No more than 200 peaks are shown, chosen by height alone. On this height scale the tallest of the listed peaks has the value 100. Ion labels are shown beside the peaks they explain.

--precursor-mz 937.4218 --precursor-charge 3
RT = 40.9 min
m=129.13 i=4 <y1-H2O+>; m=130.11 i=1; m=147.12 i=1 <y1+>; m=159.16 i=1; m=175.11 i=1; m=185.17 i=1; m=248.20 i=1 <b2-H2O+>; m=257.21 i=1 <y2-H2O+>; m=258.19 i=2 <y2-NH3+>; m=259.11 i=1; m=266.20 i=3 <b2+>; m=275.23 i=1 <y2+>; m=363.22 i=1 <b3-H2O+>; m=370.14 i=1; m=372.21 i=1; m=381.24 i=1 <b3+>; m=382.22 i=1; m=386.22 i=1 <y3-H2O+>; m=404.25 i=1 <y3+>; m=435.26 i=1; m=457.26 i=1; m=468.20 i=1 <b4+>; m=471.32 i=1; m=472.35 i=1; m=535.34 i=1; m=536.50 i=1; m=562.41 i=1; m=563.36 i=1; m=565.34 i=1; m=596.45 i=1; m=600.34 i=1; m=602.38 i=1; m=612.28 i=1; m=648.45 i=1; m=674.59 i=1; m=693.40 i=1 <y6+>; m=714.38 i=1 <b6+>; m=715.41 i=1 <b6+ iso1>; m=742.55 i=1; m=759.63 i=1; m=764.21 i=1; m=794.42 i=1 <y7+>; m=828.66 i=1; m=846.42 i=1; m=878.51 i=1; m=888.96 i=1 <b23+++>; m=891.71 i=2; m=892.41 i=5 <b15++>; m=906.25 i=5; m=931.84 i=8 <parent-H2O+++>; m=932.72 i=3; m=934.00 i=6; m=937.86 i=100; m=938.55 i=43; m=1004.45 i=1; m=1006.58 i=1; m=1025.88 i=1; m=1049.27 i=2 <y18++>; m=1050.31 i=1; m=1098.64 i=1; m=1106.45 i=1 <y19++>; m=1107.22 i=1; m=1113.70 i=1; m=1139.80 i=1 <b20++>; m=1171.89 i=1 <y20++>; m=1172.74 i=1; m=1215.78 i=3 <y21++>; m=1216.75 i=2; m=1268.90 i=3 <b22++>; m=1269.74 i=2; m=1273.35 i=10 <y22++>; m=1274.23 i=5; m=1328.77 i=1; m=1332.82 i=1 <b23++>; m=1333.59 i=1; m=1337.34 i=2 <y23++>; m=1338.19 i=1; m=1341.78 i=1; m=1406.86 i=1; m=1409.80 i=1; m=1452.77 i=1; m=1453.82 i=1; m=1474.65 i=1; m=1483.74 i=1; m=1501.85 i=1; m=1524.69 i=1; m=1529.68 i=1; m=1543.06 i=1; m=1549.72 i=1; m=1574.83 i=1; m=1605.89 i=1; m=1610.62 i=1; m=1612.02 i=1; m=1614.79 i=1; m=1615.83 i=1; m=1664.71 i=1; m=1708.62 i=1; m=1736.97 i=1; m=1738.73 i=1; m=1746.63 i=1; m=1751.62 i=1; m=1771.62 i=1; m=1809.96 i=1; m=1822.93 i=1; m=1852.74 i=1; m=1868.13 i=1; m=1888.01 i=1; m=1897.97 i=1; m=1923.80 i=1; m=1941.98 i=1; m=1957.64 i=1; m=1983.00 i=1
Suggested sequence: HKDSMDELFSHRGEIFSTCGEEQK (99%)
Modifications: none
Theoretical neutral mass: 2809.2436 Da
Mass error: -0.0 ppm
Explained intensity: 22%
Bonds covered: 13 of 23
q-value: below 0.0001
Taxon: Mus musculus
Measured neutral mass: 2809.244 Da

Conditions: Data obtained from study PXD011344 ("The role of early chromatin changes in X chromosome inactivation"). Origin (species): Mus musculus. Recorded for this sample: strain: TX1072 female embryonic stem cell line or derived clone; material: embryonic stem cell nuclear extract; extract: anti-FLAG immunoprecipitation, on-bead digest. The sample was digested using trypsin. The instrument in this experiment was Orbitrap Fusion; ions were fragmented by HCD. The fragment scans are low resolution (about ±0.5 m/z).